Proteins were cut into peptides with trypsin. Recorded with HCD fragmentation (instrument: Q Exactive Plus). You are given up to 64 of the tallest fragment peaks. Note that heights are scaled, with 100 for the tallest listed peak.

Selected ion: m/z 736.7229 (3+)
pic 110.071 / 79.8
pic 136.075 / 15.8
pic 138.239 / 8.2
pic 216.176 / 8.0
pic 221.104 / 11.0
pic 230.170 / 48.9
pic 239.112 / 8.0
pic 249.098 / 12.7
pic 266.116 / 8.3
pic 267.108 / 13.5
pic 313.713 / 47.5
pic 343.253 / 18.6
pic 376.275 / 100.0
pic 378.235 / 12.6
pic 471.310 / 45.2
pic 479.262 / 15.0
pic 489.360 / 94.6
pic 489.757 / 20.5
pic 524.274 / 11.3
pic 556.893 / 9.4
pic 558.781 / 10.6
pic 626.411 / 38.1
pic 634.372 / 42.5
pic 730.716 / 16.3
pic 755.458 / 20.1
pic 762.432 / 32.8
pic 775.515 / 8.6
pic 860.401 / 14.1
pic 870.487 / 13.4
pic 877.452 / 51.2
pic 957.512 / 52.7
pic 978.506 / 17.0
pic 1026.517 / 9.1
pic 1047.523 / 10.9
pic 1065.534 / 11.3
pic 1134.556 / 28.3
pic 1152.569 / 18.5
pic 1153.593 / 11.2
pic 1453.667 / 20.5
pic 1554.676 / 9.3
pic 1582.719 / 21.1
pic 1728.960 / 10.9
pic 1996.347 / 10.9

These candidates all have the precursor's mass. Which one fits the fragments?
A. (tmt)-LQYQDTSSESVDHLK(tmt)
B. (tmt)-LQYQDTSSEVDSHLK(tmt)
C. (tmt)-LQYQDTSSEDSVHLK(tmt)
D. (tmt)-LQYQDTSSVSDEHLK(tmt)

(D)
Per candidate, the matched b and y ions number 14 for A, 14 for B, 14 for C and 19 for D.

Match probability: 99%
Peak identities: 376.28 is y_1+, 489.36 is y_2+, 626.41 is y_3+, 313.71 is y_3++, 755.46 is y_4+, 378.24 is y_4++, 870.49 is y_5+, 957.51 is y_6+, 479.26 is y_6++, 343.25 is b_1+, 471.31 is b_2+, 634.37 is b_3+, 762.43 is b_4+, 877.45 is b_5+, 978.51 is b_6+, 1065.53 is b_7+, 1152.57 is b_8+, 1582.72 is b_12+, 860.40 is b_13++, 1047.52 is b_7-H2O+, 1134.56 is b_8-H2O+, 730.72 is prec-H2O+++, 239.11 is internal EH-CO, 249.10 is internal EH-H2O, 267.11 is internal EH, 110.07 is imm. H, 136.08 is imm. Y, 230.17 is intact tag